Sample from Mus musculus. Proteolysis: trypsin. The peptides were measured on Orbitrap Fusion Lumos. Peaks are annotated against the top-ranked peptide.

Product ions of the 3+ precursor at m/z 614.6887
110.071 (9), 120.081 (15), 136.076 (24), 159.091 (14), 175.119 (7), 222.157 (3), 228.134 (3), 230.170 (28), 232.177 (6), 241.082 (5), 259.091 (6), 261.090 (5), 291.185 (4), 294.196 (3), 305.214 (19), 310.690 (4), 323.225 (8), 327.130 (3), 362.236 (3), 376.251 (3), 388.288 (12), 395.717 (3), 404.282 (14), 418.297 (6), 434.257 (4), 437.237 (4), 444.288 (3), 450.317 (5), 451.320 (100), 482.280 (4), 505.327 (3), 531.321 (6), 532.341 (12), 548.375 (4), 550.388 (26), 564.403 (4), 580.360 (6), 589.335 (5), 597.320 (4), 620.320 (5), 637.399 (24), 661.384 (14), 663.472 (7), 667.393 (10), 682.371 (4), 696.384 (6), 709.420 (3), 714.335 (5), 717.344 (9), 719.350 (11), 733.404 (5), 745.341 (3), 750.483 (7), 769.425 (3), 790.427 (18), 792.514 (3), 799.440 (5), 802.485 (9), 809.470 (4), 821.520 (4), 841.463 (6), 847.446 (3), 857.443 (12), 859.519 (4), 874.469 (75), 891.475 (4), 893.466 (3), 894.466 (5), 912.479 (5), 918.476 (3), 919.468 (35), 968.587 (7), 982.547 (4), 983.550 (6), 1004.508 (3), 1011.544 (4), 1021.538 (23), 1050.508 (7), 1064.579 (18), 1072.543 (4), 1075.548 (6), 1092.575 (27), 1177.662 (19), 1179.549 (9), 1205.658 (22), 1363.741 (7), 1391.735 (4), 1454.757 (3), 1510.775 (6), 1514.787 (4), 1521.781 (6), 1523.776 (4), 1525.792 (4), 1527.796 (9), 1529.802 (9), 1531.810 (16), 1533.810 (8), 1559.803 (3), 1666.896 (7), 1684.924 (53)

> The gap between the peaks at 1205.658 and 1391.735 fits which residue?
It works out to 186.077, which fits tryptophan (W) (residue mass 186.079).

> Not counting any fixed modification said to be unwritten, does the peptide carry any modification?
Yes, report a TMTpro tag on the N-terminus and a TMTpro tag on K10.

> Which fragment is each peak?
451.320 y1 +K[TMTpro] | 637.399 y2 +W | 750.483 y3 +L | 821.520 y4 +A | 968.587 y5 +F | 874.469 b5 | 1021.538 b6 +F | 1092.575 b7 +A | 1205.658 b8 +L | 1391.735 b9 +W | 310.690 y2-NH3++ | 1363.741 y9-H2O | 682.371 y9-H2O++ | 531.321 b2-NH3 | 857.443 b5-NH3 | 1004.508 b6-NH3 | 1075.548 b7-NH3 | 1064.579 a7 | 1177.662 a8 | 327.130 internal-PND | 120.081 Imm-F | 159.091 Imm-W | 305.214 tag ion

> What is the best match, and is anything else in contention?
- [TMTpro]-RSPNDFALWK[TMTpro]: confident, 99%

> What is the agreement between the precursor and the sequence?
Taking 614.6888 as the calculated m/z, the error equals -0.1 ppm.

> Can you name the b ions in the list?
b5, b6, b7, b8 and b9.

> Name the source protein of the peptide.
Cysteine--tRNA ligase, cytoplasmic (Cars1, Q9ER72), residues 398 to 407.